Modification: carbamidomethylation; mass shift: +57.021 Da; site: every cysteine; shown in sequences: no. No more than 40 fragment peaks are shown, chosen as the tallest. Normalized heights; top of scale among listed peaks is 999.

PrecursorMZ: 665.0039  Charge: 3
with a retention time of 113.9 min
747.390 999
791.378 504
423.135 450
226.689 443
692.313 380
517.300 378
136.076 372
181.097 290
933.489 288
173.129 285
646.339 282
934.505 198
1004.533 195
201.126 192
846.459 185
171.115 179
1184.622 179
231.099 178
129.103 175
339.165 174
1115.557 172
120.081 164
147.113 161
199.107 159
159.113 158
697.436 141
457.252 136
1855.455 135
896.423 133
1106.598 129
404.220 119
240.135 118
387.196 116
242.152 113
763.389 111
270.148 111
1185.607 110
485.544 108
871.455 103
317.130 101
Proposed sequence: LGVCFDVPTASVTEIQEK, very high, 99%
Modified residues: only the fixed ones
Theoretical neutral mass: 1991.9874 Da
Mass error: +1.2 ppm
Matched intensity: 70%
Cleavages seen: 11 of 17
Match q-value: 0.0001
Taxon: Homo sapiens
Order not fixed by the main ion series: L1-G2, V3-D6, P8-T9, Q16-E17
Marked peaks:
  147.113 y1
  404.220 y3
  517.300 y4
  646.339 y5
  747.390 y6
  846.459 y7
  933.489 y8
  1004.533 y9
  171.115 b2
  692.313 b6
  791.378 b7
  129.103 y1-H2O
  1184.622 y11-H2O
  1185.607 y11-NH3
  763.389 a7
  173.129 int. VT-CO
  181.097 int. PT-H2O
  199.107 int. PT
  201.126 int. VT
  231.099 int. TE
  242.152 int. IQ
  270.148 int. PTA
  317.130 int. GVC
  423.135 int. CFD
  120.081 immonium F

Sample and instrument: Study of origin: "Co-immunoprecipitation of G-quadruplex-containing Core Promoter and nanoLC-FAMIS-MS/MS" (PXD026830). Species sampled: Homo sapiens. Conditions of this sample: strain: HEK293T; material: nuclear extract; extract: pull-down with biotinylated G4-containing core promoter DNA; treatment: vehicle (DMSO). The protease used was trypsin. Note that the data were acquired on Orbitrap Exploris 480 with HCD fragmentation.